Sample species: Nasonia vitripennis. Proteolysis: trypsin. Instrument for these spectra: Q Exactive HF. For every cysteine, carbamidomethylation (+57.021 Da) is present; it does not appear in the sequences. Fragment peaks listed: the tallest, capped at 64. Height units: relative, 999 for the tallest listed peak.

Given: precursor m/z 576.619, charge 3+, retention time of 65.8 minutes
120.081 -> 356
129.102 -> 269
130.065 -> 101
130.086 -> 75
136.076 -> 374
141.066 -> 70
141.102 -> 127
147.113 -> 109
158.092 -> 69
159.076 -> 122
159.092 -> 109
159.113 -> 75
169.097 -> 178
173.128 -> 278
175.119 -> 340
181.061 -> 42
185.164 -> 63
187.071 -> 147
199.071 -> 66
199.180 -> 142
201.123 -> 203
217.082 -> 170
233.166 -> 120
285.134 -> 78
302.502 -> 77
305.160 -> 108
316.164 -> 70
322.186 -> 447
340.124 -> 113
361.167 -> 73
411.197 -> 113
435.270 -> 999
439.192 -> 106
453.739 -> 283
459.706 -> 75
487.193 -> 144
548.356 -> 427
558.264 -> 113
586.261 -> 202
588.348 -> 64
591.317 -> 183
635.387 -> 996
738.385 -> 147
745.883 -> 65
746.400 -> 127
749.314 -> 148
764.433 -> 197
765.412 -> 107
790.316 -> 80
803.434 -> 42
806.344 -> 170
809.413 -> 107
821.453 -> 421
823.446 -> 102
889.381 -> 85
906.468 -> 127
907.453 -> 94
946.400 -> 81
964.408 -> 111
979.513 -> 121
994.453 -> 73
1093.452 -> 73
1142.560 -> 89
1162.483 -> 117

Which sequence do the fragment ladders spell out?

A neutral mass of 1726.835 Da follows from the precursor at m/z 576.619 with charge 3+.

y ladder, read from the C-terminal end, beginning with water plus a proton (19.018):
y1 175.119: +156.101 = R
y2 322.186: +147.067 = F
y3 435.270: +113.084 = L/I
y4 548.356: +113.086 = L/I
y5 635.387: +87.031 = S
y6 764.433: +129.046 = E
y7 821.453: +57.020 = G
y9 979.513: +158.060 = a gap that fits A + S, or G + T (order open)
Remainder from the last y ion to MH+: 748.33 = a stretch that the mass alone does not identify

b series, N-terminal residue first, counted from a proton (1.007):
b? 439.192: +438.185 = a stretch that the mass alone does not identify
b? 586.261: +147.069 = F
b? 749.314: +163.053 = Y
b? 806.344: +57.030 = G
b? 964.408: +158.064 = a gap that fits A + S, or G + T (order open)
b? 1093.452: +129.044 = E

Joining the ladders at b 806.344 and y 821.453: 101.05 = T

Sequence with mass gaps: (438.185 Da)FYGTGESLLFR. Any L could be I.

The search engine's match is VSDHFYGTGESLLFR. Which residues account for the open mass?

Gap 438.185 -> VSDH (438.186)
Calculated mass 1726.831 Da; observed 1726.835 Da.

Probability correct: 0.99
Ions assigned: {"immonium F": 120.081, "immonium Y": 136.076, "internal-GT-H2O": 141.066, "y1-NH3": 158.092, "internal-GT": 159.076, "a2": 159.113, "b2-H2O": 169.097, "internal-SL-CO": 173.128, "y1": 175.119, "internal-GE": 187.071, "internal-ES-H2O": 199.071, "internal-SL": 201.123, "internal-ES": 217.082, "internal-HF": 285.134, "y2-NH3": 305.160, "y2": 322.186, "internal-SDH": 340.124, "a4": 411.197, "y3": 435.270, "b4": 439.192, "internal-SDHF": 487.193, "y4": 548.356, "a5": 558.264, "b5": 586.261, "y5": 635.387, "b6": 749.314, "y6": 764.433, "y7-H2O": 803.434, "b7": 806.344, "y7": 821.453, "b8-H2O": 889.381, "b9-H2O": 946.400, "b9": 964.408, "y9": 979.513, "b10": 1093.452, "b11-H2O": 1162.483}